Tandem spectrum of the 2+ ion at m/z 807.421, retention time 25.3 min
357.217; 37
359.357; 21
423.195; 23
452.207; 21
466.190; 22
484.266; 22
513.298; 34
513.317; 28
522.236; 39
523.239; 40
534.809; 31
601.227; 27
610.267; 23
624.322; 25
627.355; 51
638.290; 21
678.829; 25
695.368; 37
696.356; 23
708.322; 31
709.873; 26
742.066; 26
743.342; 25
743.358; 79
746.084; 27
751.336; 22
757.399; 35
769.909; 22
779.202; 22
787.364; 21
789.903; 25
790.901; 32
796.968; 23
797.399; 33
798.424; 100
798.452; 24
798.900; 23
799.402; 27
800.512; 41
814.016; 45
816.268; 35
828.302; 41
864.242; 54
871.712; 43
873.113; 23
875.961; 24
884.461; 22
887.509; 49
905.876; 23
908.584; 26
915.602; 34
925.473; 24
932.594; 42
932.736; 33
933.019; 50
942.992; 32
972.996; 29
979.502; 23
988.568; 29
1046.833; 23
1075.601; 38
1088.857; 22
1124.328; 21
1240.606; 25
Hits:
1) QPQNASTFINRPALG (0.99)
Mods: none
Chemical formula: C70H112N22O22
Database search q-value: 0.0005
Protein match: 4-aminobutyrate aminotransferase, mitochondrial (Abat, P61922)
Protein's organism: Mus musculus
Order not fixed by the main ion series: Q1-A5, F8-I9, P12-L14
Peaks accounted for: p-18^2 (798.424), y6 (627.355), y8 (887.509), b5-17 (522.236), y10 (1075.601), y4 (357.217), y9 (988.568), y5 (513.317), p-17^2 M+1 (799.402), b11-17 (1240.606), p-17^2 (798.900), b14^2 (769.909)

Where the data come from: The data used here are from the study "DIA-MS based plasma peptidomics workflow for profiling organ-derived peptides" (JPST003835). Sample: Mus musculus. Experimental condition: material: liver; extract: endogenous peptide extract. Keep in mind that nobody digested this sample with a protease before measuring it. Which instrument? timsTOF HT.